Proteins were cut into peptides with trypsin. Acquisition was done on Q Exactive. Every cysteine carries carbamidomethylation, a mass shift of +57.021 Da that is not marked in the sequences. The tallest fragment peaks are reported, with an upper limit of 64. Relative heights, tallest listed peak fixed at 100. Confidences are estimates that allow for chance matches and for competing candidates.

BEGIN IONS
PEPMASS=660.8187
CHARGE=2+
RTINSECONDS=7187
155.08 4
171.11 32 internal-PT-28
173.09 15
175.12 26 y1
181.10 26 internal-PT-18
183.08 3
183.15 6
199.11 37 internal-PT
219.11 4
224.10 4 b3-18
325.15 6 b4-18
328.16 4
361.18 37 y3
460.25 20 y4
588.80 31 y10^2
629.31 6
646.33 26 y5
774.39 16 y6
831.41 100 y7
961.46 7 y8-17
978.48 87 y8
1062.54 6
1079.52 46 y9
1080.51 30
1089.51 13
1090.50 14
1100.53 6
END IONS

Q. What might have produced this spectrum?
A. {"GSPTFGQWVGER": "almost certain"}

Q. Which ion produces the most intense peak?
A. m/z 831.41 is due to y7, that is, the last 7 residues (GQWVGER), charge 1+.

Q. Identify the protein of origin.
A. dTDP-4-dehydrorhamnose 3,5-epimerase (rmlC, Q9HU21), residues 90 to 101.

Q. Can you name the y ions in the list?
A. y1, y3, y4, y5, y6, y7, y8, y9 and y10.